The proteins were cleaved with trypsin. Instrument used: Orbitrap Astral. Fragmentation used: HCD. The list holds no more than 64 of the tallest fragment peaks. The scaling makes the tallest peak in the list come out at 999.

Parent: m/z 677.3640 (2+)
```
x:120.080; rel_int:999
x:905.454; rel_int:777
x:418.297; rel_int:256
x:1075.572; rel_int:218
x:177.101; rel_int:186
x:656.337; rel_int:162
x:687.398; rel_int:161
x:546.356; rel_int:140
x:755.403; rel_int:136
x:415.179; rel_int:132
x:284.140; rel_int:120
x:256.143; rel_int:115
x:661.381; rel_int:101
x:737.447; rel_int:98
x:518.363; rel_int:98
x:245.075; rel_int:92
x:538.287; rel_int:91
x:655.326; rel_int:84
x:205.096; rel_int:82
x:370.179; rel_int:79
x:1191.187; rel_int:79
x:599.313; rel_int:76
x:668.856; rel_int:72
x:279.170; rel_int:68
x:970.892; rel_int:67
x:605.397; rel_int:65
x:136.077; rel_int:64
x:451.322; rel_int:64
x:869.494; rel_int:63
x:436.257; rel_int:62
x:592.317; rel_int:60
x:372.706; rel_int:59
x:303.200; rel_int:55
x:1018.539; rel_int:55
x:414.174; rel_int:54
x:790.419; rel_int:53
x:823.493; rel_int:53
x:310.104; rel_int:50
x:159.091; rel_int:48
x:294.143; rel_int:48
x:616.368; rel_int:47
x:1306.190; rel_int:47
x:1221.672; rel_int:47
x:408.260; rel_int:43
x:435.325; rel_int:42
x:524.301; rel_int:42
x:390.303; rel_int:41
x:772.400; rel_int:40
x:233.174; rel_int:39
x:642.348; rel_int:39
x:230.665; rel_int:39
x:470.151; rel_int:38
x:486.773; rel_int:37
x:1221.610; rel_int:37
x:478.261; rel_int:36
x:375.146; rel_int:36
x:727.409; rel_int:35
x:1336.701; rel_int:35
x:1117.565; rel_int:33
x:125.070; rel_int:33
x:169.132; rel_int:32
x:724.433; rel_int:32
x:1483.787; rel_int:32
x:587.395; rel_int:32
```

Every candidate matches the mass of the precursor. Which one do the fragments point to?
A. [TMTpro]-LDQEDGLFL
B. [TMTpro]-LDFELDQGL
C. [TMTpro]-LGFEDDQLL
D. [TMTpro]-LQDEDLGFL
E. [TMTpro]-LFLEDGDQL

Final answer: D, [TMTpro]-LQDEDLGFL.

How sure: confident, 99%
Assignments: 120.080 [immonium F], 905.454 [b5], 418.297 [b1], 1075.572 [b7], 177.101 [int GF-CO], 546.356 [b2], 415.179 [int EDLG], 661.381 [b3], 518.363 [a2], 245.075 [int DE], 205.096 [int GF], 668.856 [prec-NH3^2], 279.170 [y2], 1018.539 [b6], 790.419 [b4], 390.303 [a1]